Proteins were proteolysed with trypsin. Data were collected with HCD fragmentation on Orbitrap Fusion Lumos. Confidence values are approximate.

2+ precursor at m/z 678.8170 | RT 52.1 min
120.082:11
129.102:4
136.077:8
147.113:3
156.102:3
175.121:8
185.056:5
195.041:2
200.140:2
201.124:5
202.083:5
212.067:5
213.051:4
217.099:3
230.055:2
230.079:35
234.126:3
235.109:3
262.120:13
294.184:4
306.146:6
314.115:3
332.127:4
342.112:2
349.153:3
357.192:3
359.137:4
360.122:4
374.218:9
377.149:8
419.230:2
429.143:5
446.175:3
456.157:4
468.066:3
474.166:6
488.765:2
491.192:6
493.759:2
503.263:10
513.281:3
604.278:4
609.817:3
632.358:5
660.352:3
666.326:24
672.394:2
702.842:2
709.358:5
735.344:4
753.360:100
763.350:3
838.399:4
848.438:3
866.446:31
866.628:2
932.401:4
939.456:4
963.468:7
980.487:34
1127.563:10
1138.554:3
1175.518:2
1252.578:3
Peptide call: DNFNISYEQAR
Match confidence: very strong, 99%
Chemical formula: C58H85N17O21 | Monoisotopic mass: 1355.6106 Da | Precursor error: +6.5 ppm | Bond coverage: 8 of 10 | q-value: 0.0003 | Precursor neutral mass: 1355.619 Da
Peak identities:
753.360	y6
230.079	b2
980.487	y8
866.446	y7
666.326	y5
262.120	internal NF
120.082	imm F
503.263	y4
1127.563	y9
374.218	y3
377.149	b3
136.077	imm Y
175.121	y1
963.468	y8-17
474.166	b4-17
491.192	b4
201.124	internal IS
212.067	b2-18
202.083	a2
213.051	b2-17
604.278	b5
359.137	b3-18
360.122	b3-17
735.344	y6-18
234.126	internal NF-28
357.192	y3-17
349.153	a3
848.438	y7-18